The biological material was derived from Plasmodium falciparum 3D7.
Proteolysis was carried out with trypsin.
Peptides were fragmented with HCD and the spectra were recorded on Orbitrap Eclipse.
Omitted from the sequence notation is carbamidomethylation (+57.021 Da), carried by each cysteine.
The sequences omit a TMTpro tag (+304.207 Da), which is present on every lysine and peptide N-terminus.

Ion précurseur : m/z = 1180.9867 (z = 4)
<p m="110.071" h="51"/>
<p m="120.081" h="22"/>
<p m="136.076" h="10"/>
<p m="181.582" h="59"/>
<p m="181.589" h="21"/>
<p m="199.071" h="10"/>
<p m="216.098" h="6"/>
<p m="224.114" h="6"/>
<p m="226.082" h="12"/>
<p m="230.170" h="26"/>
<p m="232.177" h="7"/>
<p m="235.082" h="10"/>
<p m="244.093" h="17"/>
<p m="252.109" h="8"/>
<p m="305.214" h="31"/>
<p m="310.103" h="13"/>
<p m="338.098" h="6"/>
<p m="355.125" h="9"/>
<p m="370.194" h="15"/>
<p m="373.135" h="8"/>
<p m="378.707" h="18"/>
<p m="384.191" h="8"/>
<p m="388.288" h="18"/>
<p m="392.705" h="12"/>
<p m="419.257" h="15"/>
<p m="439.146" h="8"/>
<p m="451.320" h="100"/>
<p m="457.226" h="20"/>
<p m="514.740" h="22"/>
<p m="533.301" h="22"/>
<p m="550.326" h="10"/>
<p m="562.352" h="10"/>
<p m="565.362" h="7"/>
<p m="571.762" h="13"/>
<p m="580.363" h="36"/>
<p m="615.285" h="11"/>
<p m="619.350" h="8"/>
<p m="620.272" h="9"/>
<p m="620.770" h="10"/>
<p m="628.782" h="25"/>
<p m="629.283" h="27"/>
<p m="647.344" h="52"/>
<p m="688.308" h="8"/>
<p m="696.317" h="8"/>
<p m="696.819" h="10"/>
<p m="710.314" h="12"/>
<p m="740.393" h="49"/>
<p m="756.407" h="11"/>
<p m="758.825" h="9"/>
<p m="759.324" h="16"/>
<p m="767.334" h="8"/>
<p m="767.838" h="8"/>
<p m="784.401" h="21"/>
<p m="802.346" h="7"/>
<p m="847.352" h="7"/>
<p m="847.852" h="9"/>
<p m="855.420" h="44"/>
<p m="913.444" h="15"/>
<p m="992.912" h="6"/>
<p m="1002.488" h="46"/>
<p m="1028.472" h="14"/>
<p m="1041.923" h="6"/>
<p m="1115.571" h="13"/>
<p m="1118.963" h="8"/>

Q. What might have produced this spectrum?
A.
1. NNNHEDNNYNCYQNHLCGNES[+79.9663]EEENEIFDCEK | 95%

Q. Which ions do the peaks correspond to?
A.
  110.07 imm H
  120.08 imm F
  136.08 imm Y
  216.10 int(NE-CO)
  224.11 int(NH-CO)
  226.08 int(NE-H2O)
  244.09 int(NE)
  252.11 int(NH)
  305.21 intact tag
  355.13 int(EEN-H2O)
  373.14 int(EEN)
  384.19 b4-NH3 2+
  392.71 b4 2+
  419.26 b1
  451.32 y1
  457.23 b5 2+
  514.74 b6 2+
  533.30 b2
  562.35 y2-H2O
  571.76 b7 2+
  580.36 y2
  619.35 a3
  620.27 b8-NH3 2+
  620.77 b8-NH3 2+ M+1
  628.78 b8 2+
  629.28 b8 2+ M+1
  647.34 b3
  710.31 b9 2+
  740.39 y3
  756.41 a4
  758.83 b10-NH3 2+
  759.32 b10-NH3 2+ M+1
  767.33 b10 2+
  767.84 b10 2+ M+1
  784.40 b4
  847.35 b11 2+
  847.85 b11 2+ M+1
  855.42 y4
  913.44 b5
  992.91 b13 2+
  1002.49 y5
  1028.47 b6
  1115.57 y6

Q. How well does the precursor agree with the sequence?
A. The expected m/z is 1180.9847, making the error +1.7 ppm.